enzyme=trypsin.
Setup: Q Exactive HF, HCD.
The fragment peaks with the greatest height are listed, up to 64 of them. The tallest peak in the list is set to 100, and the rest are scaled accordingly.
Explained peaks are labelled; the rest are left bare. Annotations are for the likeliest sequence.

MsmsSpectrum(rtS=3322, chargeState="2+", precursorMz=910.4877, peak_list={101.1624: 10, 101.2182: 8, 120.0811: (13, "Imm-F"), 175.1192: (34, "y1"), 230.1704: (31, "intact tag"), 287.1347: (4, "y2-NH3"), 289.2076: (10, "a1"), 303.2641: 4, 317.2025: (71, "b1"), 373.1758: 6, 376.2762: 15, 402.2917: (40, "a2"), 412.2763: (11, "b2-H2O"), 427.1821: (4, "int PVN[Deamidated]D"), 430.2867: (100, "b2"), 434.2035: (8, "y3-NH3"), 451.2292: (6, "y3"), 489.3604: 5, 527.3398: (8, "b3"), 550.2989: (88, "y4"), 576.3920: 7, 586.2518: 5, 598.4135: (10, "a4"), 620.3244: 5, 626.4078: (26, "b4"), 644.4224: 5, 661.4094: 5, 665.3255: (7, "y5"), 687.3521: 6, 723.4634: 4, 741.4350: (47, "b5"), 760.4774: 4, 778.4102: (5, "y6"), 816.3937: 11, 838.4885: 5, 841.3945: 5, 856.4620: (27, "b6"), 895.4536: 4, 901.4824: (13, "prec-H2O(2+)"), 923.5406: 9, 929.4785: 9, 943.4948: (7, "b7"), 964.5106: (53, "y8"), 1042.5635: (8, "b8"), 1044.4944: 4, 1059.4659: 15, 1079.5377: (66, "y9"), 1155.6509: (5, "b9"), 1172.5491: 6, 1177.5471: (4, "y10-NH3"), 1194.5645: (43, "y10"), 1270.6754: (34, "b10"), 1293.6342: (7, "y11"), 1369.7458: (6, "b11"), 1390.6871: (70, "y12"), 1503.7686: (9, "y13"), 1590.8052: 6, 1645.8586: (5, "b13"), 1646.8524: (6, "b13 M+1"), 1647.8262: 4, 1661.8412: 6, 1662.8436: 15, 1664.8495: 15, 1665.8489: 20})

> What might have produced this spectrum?
1. [TMT6plex]-SLPVN[Deamidated]DSVLDVFER, secure, 99%